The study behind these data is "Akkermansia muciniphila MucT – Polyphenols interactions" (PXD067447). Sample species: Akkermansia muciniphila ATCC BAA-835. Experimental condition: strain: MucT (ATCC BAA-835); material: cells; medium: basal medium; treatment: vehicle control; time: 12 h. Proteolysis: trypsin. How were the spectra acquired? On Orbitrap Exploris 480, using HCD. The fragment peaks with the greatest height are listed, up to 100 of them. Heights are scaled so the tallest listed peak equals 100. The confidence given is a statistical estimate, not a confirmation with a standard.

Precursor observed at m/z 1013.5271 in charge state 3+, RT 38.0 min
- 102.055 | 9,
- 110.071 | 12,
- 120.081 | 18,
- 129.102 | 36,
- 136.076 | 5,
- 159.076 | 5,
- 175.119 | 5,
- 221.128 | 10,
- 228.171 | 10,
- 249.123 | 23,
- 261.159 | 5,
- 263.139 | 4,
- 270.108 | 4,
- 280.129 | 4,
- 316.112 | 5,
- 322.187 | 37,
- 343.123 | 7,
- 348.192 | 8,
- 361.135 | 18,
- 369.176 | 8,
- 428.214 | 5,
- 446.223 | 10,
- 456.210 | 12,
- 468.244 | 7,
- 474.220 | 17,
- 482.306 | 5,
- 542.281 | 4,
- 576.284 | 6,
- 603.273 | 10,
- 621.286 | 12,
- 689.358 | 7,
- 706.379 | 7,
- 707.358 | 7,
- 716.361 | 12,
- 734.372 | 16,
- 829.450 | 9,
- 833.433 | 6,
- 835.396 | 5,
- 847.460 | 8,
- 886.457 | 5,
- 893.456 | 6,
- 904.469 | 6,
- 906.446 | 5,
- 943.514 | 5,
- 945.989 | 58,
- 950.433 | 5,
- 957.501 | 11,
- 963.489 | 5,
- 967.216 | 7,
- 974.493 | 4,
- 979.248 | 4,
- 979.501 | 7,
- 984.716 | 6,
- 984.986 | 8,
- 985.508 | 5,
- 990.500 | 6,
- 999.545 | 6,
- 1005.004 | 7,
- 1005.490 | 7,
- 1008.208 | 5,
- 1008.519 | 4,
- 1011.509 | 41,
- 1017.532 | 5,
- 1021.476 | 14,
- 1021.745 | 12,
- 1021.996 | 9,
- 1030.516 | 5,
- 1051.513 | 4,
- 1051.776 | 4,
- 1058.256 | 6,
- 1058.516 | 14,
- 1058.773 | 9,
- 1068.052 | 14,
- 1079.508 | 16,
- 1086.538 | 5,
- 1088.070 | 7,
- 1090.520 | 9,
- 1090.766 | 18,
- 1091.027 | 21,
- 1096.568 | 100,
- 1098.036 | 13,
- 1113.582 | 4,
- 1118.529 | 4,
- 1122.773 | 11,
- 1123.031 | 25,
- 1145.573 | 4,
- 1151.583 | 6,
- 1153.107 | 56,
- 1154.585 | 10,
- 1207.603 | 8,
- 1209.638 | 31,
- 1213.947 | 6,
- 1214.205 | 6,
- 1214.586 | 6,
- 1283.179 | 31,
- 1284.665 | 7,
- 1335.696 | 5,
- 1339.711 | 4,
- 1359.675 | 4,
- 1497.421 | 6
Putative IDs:
1. GTSDIFLLGIMPQGSSVKKGESVAQADFR	0.99
Modifications: none | Elemental formula: C133H216N36O43S | Calculated monoisotopic mass: 3037.5543 Da | Share of listed intensity explained: 55% | Cleavages seen: 17 of 28 | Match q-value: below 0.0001 | Precursor neutral mass: 3037.559 Da
Explained peaks: 175.119 y1, 322.187 y2, 707.358 y6, 893.456 y8, 1079.508 y10, 1207.603 y11, 1335.696 y12, 833.433 y16 2+, 945.989 y18 2+, 1011.509 y19 2+, 1068.052 y20 2+, 1096.568 y21 2+, 1153.107 y22 2+, 1209.638 y23 2+, 1283.179 y24 2+, 1339.711 y25 2+, 159.076 b2, 361.135 b4, 474.220 b5, 621.286 b6, 734.372 b7, 847.460 b8, 904.469 b9, 343.123 b4-H2O, 456.210 b5-H2O, 603.273 b6-H2O, 716.361 b7-H2O, 829.450 b8-H2O, 886.457 b9-H2O, 999.545 b10-H2O, 446.223 a5, 706.379 a7, 228.171 int(VK), 261.159 int(IF), 102.055 immonium E, 120.081 immonium F